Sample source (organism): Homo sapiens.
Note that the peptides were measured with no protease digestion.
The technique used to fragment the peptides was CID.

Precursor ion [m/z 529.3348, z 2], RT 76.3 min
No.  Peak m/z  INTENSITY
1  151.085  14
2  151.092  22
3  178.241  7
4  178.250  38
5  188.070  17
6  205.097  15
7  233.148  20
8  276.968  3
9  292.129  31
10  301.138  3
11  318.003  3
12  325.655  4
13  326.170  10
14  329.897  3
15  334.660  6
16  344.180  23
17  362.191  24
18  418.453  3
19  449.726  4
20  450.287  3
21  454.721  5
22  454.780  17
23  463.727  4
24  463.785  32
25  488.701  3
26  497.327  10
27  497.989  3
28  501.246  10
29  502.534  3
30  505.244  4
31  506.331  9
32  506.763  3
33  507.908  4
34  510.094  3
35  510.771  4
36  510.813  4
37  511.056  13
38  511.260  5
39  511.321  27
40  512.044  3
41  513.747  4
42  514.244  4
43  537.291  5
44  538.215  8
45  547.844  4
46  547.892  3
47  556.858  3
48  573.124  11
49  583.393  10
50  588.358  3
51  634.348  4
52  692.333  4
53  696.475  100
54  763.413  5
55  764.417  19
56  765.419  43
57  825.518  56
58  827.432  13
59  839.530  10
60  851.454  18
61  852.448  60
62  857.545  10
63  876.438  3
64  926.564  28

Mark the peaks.
233.148  y2
362.191  y3
588.358  y5
857.545  y7
583.393  b5
696.475  b6
825.518  b7
926.564  b8
463.785  b8(2+)
344.180  y3-H2O
839.530  y7-H2O
454.780  b8-H2O(2+)

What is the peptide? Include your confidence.
VTIRLLETI (almost certain)

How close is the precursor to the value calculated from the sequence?
With a calculated m/z of 529.3344, the error comes to +0.7 ppm.

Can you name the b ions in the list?
b5, b6, b7 and b8.

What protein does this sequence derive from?
Methylsterol monooxygenase 1 (MSMO1, Q15800), residues 217 to 225.